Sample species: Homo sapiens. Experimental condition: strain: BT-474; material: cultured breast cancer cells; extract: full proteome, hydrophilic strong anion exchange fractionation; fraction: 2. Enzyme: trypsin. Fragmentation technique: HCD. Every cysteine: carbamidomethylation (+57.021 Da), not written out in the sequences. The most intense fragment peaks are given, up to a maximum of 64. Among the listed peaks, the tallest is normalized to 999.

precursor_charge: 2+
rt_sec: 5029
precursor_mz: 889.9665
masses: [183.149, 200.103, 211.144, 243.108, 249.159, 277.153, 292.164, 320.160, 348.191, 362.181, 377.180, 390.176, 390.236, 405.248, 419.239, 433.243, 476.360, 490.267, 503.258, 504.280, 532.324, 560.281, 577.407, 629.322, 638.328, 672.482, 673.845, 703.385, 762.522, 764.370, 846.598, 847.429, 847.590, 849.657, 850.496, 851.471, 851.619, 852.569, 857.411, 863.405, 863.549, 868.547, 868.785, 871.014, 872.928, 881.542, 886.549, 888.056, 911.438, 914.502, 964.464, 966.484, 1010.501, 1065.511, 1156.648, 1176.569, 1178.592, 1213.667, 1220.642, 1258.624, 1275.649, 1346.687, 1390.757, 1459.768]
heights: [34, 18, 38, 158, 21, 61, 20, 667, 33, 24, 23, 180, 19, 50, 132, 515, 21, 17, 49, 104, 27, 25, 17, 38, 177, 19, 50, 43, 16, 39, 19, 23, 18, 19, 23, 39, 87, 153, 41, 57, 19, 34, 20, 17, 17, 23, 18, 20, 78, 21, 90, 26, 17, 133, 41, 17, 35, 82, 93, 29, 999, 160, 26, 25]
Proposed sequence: (carb)-LYLAPLTTCGNLPFR
Probability: 99%
Mods: carbamylation on the N-terminus
Elemental formula: C81H127N21O22S
Theoretical neutral mass: 1777.9185 Da
Species: Homo sapiens
Neutral mass: 1777.918 Da
Interpreted peaks:
1275.649 → y11
320.160 → b2
433.243 → b3
638.328 → y11++
1346.687 → y12
1065.511 → y9
419.239 → y3
504.280 → b4
964.464 → y8
277.153 → YL internal
405.248 → a3
673.845 → y12++
703.385 → y6
211.144 → PL internal
629.322 → y11-H2O++
1178.592 → y10
183.149 → PL-CO internal
348.191 → YLA internal
1258.624 → y11-NH3
532.324 → y4
1459.768 → y13
249.159 → YL-CO internal
292.164 → a2